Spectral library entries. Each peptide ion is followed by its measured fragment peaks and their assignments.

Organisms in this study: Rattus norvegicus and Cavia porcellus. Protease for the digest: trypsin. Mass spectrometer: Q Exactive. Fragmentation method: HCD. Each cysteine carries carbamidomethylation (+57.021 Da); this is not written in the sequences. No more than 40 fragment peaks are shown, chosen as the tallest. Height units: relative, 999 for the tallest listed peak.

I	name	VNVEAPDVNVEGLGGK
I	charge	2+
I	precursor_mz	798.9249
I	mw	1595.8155
#Mass, int, annotation
1084.574, 266, y11
806.503, 126, 
773.422, 116, y8
560.312, 177, y6
483.242, 344, 
431.267, 230, y5
426.206, 135, internal PDVN
343.166, 137, internal NVE
313.190, 171, b3
312.158, 115, internal PDV
285.159, 122, internal GLGG
268.168, 198, 
261.159, 203, y3
229.119, 197, 
226.120, 132, 
215.141, 195, 
214.120, 999, b2
213.089, 231, 
211.146, 138, 
201.125, 215, 
197.130, 195, 
197.094, 139, b2-NH3
187.146, 147, 
186.125, 203, a2
185.166, 128, 
185.094, 150, 
183.151, 159, 
175.121, 350, 
173.130, 116, 
171.078, 145, 
169.135, 115, 
169.099, 245, 
155.083, 115, 
147.114, 305, y1
141.103, 117, 
136.077, 353, 
130.088, 169, y1-NH3
129.103, 511, y1-H2O
120.082, 362, 
110.072, 273, 
Match confidence: 99%